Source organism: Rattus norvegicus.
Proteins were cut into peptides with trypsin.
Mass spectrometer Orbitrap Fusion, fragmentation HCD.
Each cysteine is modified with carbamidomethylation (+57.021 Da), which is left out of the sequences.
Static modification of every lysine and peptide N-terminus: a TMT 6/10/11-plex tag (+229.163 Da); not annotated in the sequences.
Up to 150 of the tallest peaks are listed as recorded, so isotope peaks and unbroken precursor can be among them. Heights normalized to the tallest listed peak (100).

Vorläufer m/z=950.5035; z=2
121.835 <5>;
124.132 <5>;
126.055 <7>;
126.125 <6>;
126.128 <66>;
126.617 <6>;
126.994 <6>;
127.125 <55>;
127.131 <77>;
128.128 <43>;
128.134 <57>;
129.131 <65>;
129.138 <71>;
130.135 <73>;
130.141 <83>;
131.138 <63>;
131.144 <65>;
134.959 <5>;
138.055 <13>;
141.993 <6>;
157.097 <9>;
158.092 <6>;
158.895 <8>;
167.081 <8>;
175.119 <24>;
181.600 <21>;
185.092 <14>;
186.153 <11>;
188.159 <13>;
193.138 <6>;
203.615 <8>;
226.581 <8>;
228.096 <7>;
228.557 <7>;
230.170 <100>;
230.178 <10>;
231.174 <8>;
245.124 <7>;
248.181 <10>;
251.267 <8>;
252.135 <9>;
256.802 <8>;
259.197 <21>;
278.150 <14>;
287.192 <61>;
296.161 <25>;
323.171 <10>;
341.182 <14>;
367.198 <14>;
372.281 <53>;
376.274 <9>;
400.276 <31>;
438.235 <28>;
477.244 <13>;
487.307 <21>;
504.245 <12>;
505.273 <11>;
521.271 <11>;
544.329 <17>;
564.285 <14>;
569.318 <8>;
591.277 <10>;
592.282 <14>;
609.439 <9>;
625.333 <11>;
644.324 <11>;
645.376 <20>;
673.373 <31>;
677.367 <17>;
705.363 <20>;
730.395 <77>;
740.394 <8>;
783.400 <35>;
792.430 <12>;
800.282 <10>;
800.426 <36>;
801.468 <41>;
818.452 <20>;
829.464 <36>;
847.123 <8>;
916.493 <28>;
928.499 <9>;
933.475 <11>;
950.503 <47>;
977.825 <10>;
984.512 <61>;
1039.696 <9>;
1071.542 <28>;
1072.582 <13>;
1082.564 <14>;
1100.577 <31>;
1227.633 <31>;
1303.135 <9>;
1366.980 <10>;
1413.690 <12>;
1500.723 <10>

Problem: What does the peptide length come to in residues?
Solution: The peptide is 18 residues long.

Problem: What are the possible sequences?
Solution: GISGEGVSPSPPTAATSR
Confidence in the match: almost certain
Other contenders: none close

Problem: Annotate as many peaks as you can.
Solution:
* 230.170 = intact tag
* 130.141 = reporter ion
* 730.395 = b6
* 127.131 = reporter ion
* 130.135 = reporter ion
* 129.138 = reporter ion
* 126.128 = reporter ion
* 131.144 = reporter ion
* 129.131 = reporter ion
* 131.138 = reporter ion
* 287.192 = b1
* 984.512 = y10
* 128.134 = reporter ion
* 127.125 = reporter ion
* 372.281 = a2
* 950.503 = precursor++
* 128.128 = reporter ion
* 801.468 = a7
* 829.464 = b7
* 800.426 = y8
* 783.400 = y8-NH3
* 400.276 = b2
* 1100.577 = b10
* 1227.633 = y13
* 673.373 = b5
* 438.235 = int PPTAA
* 916.493 = b8
* 1071.542 = y11
* 296.161 = int PPT
* 175.119 = y1
* 487.307 = b3
* 259.197 = a1
* 645.376 = a5
* 544.329 = b4
* 341.182 = int GVSP
* 185.092 = int SP
* 367.198 = int PPTA
* 1082.564 = b10-H2O
* 278.150 = int PPT-H2O
* 1072.582 = a10
* 1413.690 = y15
* 505.273 = y5
* 1500.723 = y16
* 157.097 = int GV
* 167.081 = int SP-H2O
* 231.174 = intact tag isotope
* 245.124 = y2-NH3
* 158.092 = y1-NH3
* 126.125 = reporter ion